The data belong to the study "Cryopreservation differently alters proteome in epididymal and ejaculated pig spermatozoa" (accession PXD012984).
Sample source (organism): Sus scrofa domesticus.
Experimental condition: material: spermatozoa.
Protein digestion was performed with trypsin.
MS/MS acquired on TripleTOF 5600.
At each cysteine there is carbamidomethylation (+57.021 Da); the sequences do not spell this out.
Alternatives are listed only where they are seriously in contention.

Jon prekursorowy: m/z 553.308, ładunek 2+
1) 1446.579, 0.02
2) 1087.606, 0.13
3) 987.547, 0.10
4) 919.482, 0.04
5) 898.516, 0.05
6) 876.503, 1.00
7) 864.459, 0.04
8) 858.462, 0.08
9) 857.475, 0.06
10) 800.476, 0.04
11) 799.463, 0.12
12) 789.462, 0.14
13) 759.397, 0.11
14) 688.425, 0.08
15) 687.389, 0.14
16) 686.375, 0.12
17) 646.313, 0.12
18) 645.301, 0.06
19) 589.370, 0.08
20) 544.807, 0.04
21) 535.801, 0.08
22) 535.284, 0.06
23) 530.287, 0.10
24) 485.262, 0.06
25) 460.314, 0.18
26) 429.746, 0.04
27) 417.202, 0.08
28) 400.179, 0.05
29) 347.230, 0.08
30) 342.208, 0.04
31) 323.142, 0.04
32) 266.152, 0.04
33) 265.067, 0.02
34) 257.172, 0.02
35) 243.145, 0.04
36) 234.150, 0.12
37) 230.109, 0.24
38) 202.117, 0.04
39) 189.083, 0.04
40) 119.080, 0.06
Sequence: TQSTVELLSK 0.99
Modified residues: none; Elemental formula: C47H84N12O18; Cleavages seen: 6 of 9
Ions assigned: 234.150 = y2+ | 347.230 = y3+ | 460.314 = y4+ | 688.425 = y6+ | 789.462 = y7+ | 876.503 = y8+ | 646.313 = b6+ | 759.397 = b7+ | 429.746 = y8-H2O++ | 987.547 = y9-NH3+ | 400.179 = b4-H2O+ | 202.117 = a2+ | 417.202 = int(STVE)